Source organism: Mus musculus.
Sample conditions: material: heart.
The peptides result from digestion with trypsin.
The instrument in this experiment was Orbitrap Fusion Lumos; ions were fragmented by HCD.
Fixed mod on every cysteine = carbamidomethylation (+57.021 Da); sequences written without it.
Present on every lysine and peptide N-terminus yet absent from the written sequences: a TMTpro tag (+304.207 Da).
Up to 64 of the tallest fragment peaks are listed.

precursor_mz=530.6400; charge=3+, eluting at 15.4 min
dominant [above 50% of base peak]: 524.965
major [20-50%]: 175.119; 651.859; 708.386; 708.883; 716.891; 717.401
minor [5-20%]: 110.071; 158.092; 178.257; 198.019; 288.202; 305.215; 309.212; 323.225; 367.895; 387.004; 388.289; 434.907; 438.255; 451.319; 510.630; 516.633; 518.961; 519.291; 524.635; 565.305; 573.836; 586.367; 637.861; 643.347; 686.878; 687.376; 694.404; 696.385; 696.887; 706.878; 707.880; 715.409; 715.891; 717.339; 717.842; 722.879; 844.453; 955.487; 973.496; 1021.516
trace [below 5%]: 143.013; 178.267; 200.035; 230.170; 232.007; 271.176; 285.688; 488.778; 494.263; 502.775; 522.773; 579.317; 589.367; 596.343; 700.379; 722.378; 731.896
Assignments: y1 +R at 175.119, y2 +L at 288.202, y5 +GIQ at 586.367, y6 +E at 715.409, y7 +E at 844.453, y8 +E at 973.496, y9(2+) +R at 565.305, b2(2+) +RR at 309.212, b4(2+) +EE at 438.255, b5(2+) +E at 502.775, b8(2+) +GIQ at 651.859, y1-NH3 at 158.092, y2-NH3 at 271.176, y8-H2O at 955.487, b5-NH3(2+) at 494.263, b6-NH3(2+) at 522.773, b7-NH3(2+) at 579.317, b8-NH3(2+) at 643.347, prec-H2O(3+) at 524.635, prec-NH3(3+) at 524.965, intact tag at 305.215
Match: RREEEGIQLR
P(correct): 85%
Alternative assignments: RREEEGLQLR (10%)
Mass alone cannot separate the I and L versions.
Modified residues: only the fixed ones
Calculated mass: 1588.8970 Da
Order not shown by the fragments: G6-Q8